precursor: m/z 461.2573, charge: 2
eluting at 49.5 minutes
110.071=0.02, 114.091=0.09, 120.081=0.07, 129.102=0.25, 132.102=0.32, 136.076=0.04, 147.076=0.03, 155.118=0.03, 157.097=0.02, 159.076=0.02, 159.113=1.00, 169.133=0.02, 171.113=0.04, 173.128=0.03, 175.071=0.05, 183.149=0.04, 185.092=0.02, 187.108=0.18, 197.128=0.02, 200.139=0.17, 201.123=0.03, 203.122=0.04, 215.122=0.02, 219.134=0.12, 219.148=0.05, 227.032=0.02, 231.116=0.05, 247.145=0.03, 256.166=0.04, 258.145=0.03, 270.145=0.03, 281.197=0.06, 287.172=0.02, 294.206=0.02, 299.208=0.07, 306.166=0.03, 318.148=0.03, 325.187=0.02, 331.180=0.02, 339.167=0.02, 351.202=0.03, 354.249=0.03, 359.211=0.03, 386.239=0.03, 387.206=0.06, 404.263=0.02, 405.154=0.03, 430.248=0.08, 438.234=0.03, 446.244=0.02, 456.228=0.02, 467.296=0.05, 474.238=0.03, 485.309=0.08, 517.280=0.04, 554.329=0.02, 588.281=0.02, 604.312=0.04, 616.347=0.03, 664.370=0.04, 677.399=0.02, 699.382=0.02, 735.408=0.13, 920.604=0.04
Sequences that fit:
1. SVAKVMSSL | near certain
Formula: C39H72N10O13S | Calculated mass: 920.5001 Da | Precursor mass error: -0.1 ppm | Bonds covered: 7 of 8 | Organism: Homo sapiens | Observed mass: 920.500 Da | Residues whose order the peaks leave open: S1-V2
Ions assigned: [(132.102, "y1"), (219.134, "y2"), (306.166, "y3"), (664.370, "y6"), (735.408, "y7"), (187.108, "b2"), (258.145, "b3"), (386.239, "b4"), (485.309, "b5"), (616.347, "b6"), (114.091, "y1-H2O"), (201.123, "y2-H2O"), (467.296, "b5-H2O"), (159.113, "a2"), (147.076, "int SS-CO"), (171.113, "int VA"), (175.071, "int SS"), (200.139, "int AK"), (203.122, "int VM-CO"), (231.116, "int VM"), (299.208, "int VAK"), (318.148, "int VMS"), (359.211, "int KVM"), (430.248, "int AKVM"), (446.244, "int KVMS")]

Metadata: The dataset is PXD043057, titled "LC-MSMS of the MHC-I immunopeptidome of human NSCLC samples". The biological material was derived from Homo sapiens. Frozen tumor tissue homogenized in CHAPS lysis buffer; MHC I complexes immunoprecipitated with W6/32 antibody beads, acid-eluted, peptides desalted on C18 stage tips; label-free nanoLC-MS/MS (C18, positive mode) on Q Exactive HF or Orbitrap Exploris 480. There was no protease digestion in this experiment.